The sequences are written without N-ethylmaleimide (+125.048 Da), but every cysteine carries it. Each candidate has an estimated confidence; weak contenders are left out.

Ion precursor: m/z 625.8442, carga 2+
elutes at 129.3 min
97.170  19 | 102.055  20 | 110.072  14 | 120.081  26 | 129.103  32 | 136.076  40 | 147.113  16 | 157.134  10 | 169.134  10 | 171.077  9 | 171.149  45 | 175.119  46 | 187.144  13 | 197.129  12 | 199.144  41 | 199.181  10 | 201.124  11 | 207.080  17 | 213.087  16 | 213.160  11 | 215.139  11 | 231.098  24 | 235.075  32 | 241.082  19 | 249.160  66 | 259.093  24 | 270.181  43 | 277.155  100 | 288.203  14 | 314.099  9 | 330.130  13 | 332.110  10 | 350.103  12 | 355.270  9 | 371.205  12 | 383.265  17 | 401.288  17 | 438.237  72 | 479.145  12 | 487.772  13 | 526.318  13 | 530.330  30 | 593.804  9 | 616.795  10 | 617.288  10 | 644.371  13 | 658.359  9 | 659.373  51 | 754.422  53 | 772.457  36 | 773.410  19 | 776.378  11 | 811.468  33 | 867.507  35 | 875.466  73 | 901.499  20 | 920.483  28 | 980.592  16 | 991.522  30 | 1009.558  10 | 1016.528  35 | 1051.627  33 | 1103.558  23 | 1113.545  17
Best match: YLVPM[Oxidation]LVNGTK (90%)
Elemental formula: C57H95N13O16S; Precursor error: -0.2 ppm; Share of listed intensity explained: 28%; Bond coverage: 3 of 10; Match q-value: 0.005; Species: Drosophila melanogaster; Observed mass: 1249.674 Da; Residues the ladder does not order: Y1-L2, P4-T10
Peak identities: 129.103 [y1-18], 136.076 [immonium Y], 147.113 [y1], 249.160 [a2], 277.155 [b2], 438.237 [y8^2+], 487.772 [y9^2+], 811.468 [y8-64], 875.466 [y8]
Apparently also in the isolation window: VVALIGNVLHSK (2+), giving 199.144 [b2], 270.181 [b3], 371.205 [y3], 383.265 [b4], 754.422 [y7], 867.507 [y8], 980.592 [y9], 1051.627 [y10]

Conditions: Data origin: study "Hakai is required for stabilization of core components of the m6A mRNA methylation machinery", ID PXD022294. This one is from Drosophila melanogaster. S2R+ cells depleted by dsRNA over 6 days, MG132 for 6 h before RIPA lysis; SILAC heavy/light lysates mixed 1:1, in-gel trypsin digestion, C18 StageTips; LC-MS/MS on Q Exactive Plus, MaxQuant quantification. Sample conditions: strain: S2R+; material: cells; genotype: control knockdown (lacZ dsRNA). The peptides result from digestion with trypsin. Instrument = Q Exactive Plus; fragmentation = HCD.